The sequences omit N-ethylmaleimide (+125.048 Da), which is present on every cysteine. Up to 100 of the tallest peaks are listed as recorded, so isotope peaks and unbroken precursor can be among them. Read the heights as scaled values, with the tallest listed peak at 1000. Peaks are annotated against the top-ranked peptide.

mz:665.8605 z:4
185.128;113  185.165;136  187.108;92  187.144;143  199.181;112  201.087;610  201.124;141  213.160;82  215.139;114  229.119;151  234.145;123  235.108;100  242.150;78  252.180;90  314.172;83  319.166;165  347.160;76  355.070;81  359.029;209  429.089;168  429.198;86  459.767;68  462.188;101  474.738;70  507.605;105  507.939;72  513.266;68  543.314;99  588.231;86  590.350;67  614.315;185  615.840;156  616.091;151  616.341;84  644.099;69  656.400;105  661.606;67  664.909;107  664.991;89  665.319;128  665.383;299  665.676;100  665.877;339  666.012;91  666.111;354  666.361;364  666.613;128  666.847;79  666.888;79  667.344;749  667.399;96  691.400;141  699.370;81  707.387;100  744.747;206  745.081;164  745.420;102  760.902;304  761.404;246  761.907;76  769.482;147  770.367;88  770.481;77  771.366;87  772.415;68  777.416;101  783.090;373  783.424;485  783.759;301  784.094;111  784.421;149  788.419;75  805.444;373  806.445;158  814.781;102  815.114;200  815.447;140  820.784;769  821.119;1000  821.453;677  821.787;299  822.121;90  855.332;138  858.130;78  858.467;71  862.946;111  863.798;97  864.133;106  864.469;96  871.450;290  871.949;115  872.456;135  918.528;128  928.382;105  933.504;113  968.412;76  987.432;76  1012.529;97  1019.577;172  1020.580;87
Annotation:
| m/z | ion |
|---|---|
| 201.087 | b2 |
| 234.145 | y2 |
| 314.172 | b3 |
| 429.198 | b4 |
| 459.767 | y8 2+ |
| 507.605 | y14 3+ |
| 507.939 | y14 3+ M+1 |
| 590.350 | y5 |
| 615.840 | y22 4+ |
| 616.091 | y22 4+ M+1 |
| 616.341 | y22 4+ M+2 |
| 661.606 | precursor-NH3 4+ |
| 691.400 | y6 |
| 744.747 | y20 3+ |
| 745.081 | y20 3+ M+1 |
| 745.420 | y20 3+ M+2 |
| 760.902 | y14 2+ |
| 761.404 | y14 2+ M+1 |
| 761.907 | y14 2+ M+2 |
| 783.090 | y21 3+ |
| 783.424 | y21 3+ M+1 |
| 783.759 | y21 3+ M+2 |
| 784.094 | y21 3+ M+3 |
| 788.419 | y7-NH3 |
| 805.444 | y7 |
| 806.445 | y7 M+1 |
| 820.784 | y22 3+ |
| 821.119 | y22 3+ M+1 |
| 821.453 | y22 3+ M+2 |
| 821.787 | y22 3+ M+3 |
| 862.946 | b16-H2O 2+ |
| 863.798 | y23 3+ |
| 864.133 | y23 3+ M+1 |
| 864.469 | y23 3+ M+2 |
| 918.528 | y8 |
| 1012.529 | b9 |
| 1019.577 | y9 |
| 1020.580 | y9 M+1 |
Best candidate: AELDLNDKLKPADFATLNTDKISK - confident
Mods: none; Explained intensity: 50%; Bond coverage: 12 of 23; From protein: LD47413p (CG6316, Q8SZY9); Neutral mass: 2659.413 Da; Stretches of unproven order: L5-L9, P11-A15, D20-I22, S23-K24

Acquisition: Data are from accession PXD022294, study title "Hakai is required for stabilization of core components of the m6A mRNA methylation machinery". Sample: Drosophila melanogaster. Conditions of this sample: strain: S2R+; material: cells; silac mix: Hakai knockdown (heavy) vs lacZ control knockdown (light), forward. Proteolysis: trypsin. Acquisition: HCD on Q Exactive Plus.